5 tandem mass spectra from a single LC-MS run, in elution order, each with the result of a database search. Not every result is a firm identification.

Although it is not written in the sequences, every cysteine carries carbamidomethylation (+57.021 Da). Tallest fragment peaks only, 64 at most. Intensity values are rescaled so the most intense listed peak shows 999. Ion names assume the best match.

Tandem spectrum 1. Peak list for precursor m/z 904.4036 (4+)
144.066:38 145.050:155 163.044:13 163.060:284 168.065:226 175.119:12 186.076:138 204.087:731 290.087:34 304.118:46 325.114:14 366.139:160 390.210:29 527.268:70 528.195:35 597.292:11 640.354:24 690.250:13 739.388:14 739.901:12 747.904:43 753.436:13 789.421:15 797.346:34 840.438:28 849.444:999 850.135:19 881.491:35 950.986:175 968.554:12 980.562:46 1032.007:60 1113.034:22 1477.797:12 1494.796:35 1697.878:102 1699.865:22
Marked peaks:
- y1, 175.119
- y3, 390.210
- y4, 527.268
- y5, 640.354
- y6, 753.436
- y7, 881.491
- y8, 980.562
- b6-17, 597.292
- oxonium HexNAc fragment, 144.066
- oxonium HexNAc-2H2O, 168.065
- oxonium HexNAc-H2O, 186.076
- oxonium HexNAc, 204.087
- oxonium HexHexNAc, 366.139
- oxonium Hex2HexNAc, 528.195
- Y0(2+), 747.904
- Y1(2+), 849.444
- Y2(2+), 950.986
- Y3(2+), 1032.007
- Y4(2+), 1113.034
- Y0, 1494.796
- Y1, 1697.878
Assignment: GNETIVQLIHNTR plus an N-glycan near 2118 Da; its composition is open, taking the precursor as the M+2 isotope peak [probable, 90%]
Observed mass: 3613.585 Da

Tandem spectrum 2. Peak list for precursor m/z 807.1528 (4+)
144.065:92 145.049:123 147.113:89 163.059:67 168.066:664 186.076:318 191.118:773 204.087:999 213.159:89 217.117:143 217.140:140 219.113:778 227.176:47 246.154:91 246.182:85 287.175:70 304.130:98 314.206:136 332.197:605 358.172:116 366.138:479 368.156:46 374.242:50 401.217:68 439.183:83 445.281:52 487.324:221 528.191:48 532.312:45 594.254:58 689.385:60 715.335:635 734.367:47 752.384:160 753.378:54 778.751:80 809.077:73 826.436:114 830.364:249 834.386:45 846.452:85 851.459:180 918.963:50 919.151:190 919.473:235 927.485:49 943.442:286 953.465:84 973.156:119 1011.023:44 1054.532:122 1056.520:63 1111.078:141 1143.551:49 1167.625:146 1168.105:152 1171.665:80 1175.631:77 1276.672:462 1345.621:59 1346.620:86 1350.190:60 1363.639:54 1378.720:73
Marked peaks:
- y1, 147.113
- y2, 246.182
- y3, 374.242
- y4, 487.324
- y6, 689.385
- y7, 826.436
- y8, 927.485
- b2, 219.113
- b3, 332.197
- b4, 445.281
- b5, 532.312
- a2, 191.118
- oxonium HexNAc fragment, 144.065
- oxonium HexNAc-2H2O, 168.066
- oxonium HexNAc-H2O, 186.076
- oxonium HexNAc, 204.087
- oxonium HexHexNAc, 366.138
- oxonium Hex2HexNAc, 528.191
- Y1(3+), 851.459
- Y2(3+), 919.151
- Y3(3+), 973.156
- Y1(2+), 1276.672
- internal-LL, 227.176
- internal-LLS, 314.206
Assignment: AFLLSLAALRDNHTHSDIQVK, glycosylated (about 876 Da of glycan, composition uncertain) [probable, 90%]
Observed mass: 3224.582 Da

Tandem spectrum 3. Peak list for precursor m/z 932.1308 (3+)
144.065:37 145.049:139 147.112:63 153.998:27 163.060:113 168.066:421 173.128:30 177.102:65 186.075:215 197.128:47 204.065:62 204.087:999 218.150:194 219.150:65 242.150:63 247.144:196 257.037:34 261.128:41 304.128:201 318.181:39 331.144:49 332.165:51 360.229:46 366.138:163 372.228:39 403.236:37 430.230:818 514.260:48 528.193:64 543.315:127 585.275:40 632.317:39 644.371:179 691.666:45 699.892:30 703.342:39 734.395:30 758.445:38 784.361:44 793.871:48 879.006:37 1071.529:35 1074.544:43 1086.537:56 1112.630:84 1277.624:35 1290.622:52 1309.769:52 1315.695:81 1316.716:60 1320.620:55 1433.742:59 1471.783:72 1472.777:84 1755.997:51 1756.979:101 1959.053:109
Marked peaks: no assignments
Assignment: no confident match
Observed mass: 2793.371 Da

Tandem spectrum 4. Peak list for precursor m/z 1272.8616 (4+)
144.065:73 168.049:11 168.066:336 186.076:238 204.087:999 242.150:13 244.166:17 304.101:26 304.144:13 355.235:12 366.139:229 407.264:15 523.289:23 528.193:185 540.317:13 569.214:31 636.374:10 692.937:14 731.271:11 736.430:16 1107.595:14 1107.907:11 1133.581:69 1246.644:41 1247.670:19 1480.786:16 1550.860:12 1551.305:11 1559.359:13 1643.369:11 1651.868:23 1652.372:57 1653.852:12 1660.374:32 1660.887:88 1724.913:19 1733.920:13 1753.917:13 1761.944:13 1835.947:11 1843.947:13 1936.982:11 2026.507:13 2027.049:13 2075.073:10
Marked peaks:
- y3, 407.264
- y6, 736.430
- y11, 1133.581
- y12, 1246.644
- b2, 242.150
- b3, 355.235
- b5, 540.317
- b25(2+), 1247.670
- b5-17, 523.289
- b6-17, 636.374
- oxonium HexNAc fragment, 144.065
- oxonium HexNAc-2H2O, 168.066
- oxonium HexNAc-H2O, 186.076
- oxonium HexNAc, 204.087
- oxonium HexHexNAc, 366.139
- oxonium Hex2HexNAc, 528.193
- Y1(2+), 1660.374
- Y2(2+), 1761.944
- Y1(2+) M+1, 1660.887
Assignment: QLINALQINNTAVGHALVLPAGGDLTDFLK plus an N-glycan near 1972 Da; its composition is open [probable, 90%]
Observed mass: 5087.417 Da

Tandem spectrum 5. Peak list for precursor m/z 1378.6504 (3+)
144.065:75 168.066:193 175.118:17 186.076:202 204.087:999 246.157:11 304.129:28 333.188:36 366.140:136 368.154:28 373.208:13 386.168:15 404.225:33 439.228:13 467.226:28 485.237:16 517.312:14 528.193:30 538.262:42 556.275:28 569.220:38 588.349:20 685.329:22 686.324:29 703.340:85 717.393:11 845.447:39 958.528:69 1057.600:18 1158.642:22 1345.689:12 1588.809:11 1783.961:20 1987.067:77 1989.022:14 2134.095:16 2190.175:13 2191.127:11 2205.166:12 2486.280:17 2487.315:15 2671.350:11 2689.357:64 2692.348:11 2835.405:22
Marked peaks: no assignments
Assignment: no peptide assigned
Observed mass: 4132.929 Da

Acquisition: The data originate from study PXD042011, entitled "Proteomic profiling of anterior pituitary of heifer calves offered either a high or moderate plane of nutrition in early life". Species of origin: Bos taurus. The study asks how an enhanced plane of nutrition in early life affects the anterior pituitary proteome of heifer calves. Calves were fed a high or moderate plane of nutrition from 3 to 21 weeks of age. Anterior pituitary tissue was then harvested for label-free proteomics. Experimental condition: material: anterior pituitary; time: 21 weeks of age. The digest was prepared with trypsin. Spectra from Q Exactive HF, fragmentation method HCD.